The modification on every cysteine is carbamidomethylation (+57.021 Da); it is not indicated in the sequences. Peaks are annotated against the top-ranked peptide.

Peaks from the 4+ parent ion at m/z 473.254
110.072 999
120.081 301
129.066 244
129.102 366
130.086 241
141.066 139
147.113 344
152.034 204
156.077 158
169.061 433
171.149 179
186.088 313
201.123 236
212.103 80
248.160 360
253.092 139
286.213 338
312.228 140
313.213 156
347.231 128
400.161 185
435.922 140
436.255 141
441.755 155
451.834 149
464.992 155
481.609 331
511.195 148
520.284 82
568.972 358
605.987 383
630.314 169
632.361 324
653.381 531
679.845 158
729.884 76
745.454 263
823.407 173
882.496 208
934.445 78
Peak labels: {"y1 +K": 147.113, "y2 +T": 248.160, "y3 +V": 347.231, "y6 +EGV": 632.361, "y7 +L": 745.454, "y8 +H": 882.496, "y8 2+": 441.755, "y12 2+": 653.381, "y12 3+": 435.922, "y13 3+ +H": 481.609, "y15 3+ +FD": 568.972, "b2 +GQ": 186.088, "y1-H2O": 129.102, "y1-NH3": 130.086, "b2-NH3": 169.061, "internal VT": 201.123, "internal PN": 212.103, "internal DH": 253.092, "internal FDH": 400.161, "imm H": 110.072, "imm F": 120.081, "y12 3+ 13C": 436.255}
Top hit: GQFDHPNVIHLEGVVTK - confident
Mods: none; Calculated mass: 1888.9795 Da; Intensity explained: 68%; Protein match: Ephrin type-B receptor 2 (EPHB2, P29323); Location: 675-691; Taxon: Homo sapiens; Measured neutral mass: 1888.987 Da; Residues whose order the peaks leave open: G1-Q2, F3-D4, P6-I9, E12-V14

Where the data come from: Derived from Homo sapiens. Conditions of this sample: extract: multidrug inhibitor bead kinase enrichment; method: 2 m monolithic silica-C18 column, Q Exactive. The spectra were recorded with HCD fragmentation.